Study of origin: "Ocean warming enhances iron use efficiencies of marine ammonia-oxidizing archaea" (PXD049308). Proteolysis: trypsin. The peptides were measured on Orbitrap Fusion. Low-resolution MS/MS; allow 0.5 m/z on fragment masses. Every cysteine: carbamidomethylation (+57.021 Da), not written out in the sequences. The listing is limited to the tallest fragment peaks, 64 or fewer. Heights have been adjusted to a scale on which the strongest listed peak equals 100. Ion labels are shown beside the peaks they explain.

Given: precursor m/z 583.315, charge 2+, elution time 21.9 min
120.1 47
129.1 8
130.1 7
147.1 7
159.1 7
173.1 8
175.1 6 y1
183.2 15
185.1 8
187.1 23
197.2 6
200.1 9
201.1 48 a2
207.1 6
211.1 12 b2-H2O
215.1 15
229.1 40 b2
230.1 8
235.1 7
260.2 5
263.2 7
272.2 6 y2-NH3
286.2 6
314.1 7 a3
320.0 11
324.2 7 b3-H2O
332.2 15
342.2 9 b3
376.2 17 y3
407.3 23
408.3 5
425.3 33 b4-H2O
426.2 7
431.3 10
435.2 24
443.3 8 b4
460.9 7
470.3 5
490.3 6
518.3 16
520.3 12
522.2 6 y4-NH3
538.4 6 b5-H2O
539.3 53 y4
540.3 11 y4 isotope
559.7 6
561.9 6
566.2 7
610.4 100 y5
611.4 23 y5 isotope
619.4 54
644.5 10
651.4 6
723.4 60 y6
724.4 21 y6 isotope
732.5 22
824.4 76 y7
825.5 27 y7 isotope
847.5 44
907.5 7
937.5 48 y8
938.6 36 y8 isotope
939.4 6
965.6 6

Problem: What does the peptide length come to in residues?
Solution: Residue count: 10.

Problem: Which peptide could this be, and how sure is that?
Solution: EVLTLAYSNR 99%